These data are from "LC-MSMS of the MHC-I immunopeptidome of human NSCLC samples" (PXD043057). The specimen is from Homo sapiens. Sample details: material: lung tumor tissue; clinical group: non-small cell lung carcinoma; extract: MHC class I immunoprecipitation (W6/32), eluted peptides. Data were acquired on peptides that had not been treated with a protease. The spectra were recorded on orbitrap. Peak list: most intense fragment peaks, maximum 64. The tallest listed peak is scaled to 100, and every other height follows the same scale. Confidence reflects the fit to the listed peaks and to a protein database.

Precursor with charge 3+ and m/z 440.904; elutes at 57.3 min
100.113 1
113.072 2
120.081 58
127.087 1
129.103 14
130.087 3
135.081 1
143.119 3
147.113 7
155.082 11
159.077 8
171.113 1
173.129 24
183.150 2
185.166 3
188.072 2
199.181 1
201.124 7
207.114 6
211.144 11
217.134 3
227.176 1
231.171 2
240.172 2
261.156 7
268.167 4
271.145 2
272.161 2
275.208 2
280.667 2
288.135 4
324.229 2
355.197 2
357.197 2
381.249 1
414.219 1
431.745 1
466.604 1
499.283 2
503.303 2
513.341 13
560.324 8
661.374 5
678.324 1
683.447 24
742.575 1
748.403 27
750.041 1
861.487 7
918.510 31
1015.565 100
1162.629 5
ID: ASFPGISTGPMKK (confidence 0.99)
Elemental formula: C59H97N15O17S | Calculated mass: 1319.6908 Da | Explained intensity: 78% | Bond coverage: 10 of 12 | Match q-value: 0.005 | Protein match: Laminin subunit beta-1 (LAMB1, P07942) | Position in protein: 172-184 | Protein's organism: Homo sapiens | Order not shown by the fragments: A1-S2, P10-M11
Explained peaks: immonium F at 120.08 | internal PG-CO at 127.09 | y1-H2O at 129.10 | y1-NH3 at 130.09 | internal GI-CO at 143.12 | y1 at 147.11 | internal PG at 155.08 | b2 at 159.08 | internal GI at 171.11 | internal IS-CO at 173.13 | internal IS at 201.12 | internal PGI at 268.17 | y2 at 275.21 | y5²⁺ at 280.67 | b3-H2O at 288.14 | internal PGIS at 355.20 | internal PMK at 357.20 | internal GPMK at 414.22 | y10-H2O²⁺ at 499.28 | y4 at 503.30 | y5 at 560.32 | y6 at 661.37 | y7 at 748.40 | y8 at 861.49 | y9 at 918.51 | y10 at 1015.57 | y11 at 1162.63